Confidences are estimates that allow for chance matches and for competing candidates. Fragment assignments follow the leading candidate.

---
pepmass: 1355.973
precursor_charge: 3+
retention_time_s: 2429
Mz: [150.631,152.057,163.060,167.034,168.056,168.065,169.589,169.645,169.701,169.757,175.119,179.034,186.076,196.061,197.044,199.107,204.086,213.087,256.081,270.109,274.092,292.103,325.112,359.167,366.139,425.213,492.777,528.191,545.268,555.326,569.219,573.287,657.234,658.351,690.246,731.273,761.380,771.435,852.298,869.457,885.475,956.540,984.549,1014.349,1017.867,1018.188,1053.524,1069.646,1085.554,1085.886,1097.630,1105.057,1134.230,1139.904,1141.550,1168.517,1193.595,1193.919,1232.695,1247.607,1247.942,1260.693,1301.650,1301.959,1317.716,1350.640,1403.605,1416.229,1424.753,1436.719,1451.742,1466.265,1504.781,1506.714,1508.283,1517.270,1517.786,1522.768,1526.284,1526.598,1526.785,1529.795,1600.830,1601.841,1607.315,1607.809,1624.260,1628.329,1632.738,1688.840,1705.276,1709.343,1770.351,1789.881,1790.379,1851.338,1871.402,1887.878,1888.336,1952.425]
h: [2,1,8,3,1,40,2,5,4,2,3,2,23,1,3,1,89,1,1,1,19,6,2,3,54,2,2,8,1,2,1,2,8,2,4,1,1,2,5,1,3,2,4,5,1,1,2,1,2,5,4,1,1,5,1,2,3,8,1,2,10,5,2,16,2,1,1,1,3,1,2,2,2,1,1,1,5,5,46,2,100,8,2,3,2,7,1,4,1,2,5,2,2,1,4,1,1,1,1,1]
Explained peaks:
ox HexNAc-2H2O	168.07
y1+	175.12
ox HexNAc-H2O	186.08
int PT	199.11
ox HexNAc	204.09
int PD	213.09
int GPD	270.11
b3+	359.17
ox HexHexNAc	366.14
y3+	425.21
b9++	492.78
ox Hex2HexNAc	528.19
b5+	545.27
b6+	658.35
b7+	771.44
b8+	885.48
b9+	984.55
Y1+++	1017.87
Y2+++	1085.55
Y2+++ M+1	1085.89
b10+	1097.63
Y4+++	1193.60
a11+	1232.70
Y5+++	1247.61
Y5+++ M+1	1247.94
b11+	1260.69
b12+	1317.72
Y0++	1424.75
Y1++	1526.28
Y1++ M+1	1526.79
b14+	1529.80
b15+	1600.83
b15+ M+1	1601.84
Y4++	1789.88
Y4++ M+1	1790.38
ID: RSDSVILNVLYGPDAPTISPLNTSYR carrying about 1216 Da of N-glycan of unsettled composition, taking the precursor as the M+1 isotope peak (fairly confident, 90%)
Measured neutral mass: 4064.897 Da

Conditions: Digestion protease: trypsin. Spectra were acquired by HCD fragmentation.